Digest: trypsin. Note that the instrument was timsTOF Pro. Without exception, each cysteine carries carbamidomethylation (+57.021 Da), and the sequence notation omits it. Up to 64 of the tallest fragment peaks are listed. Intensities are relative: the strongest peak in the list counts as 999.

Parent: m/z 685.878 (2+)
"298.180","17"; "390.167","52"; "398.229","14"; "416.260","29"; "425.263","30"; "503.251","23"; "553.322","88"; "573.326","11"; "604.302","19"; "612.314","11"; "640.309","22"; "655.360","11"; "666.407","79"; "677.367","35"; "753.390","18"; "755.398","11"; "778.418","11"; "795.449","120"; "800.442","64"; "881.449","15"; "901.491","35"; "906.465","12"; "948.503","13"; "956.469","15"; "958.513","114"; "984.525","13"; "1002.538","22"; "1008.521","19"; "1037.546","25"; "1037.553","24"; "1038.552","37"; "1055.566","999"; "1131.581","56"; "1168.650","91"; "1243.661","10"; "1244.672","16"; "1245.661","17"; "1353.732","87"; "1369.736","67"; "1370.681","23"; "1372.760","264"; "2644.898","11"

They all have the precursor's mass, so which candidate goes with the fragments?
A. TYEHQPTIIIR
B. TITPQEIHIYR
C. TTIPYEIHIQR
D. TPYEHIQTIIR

Candidate C, TTIPYEIHIQR. b and y ions matched in the spectrum: 0 for A, 2 for B, 8 for C and 0 for D.

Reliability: 99%
What each peak is:
1055.566: y8
795.449: y6
958.513: y7
1168.650: y9
553.322: y4
666.407: y5
390.167: PYE internal
677.367: precursor-NH3++
416.260: y3
1037.553: y8-H2O
503.251: IPYE internal
640.309: PYEIH internal
753.390: PYEIHI internal
298.180: b3-H2O
398.229: y6++
778.418: y6-NH3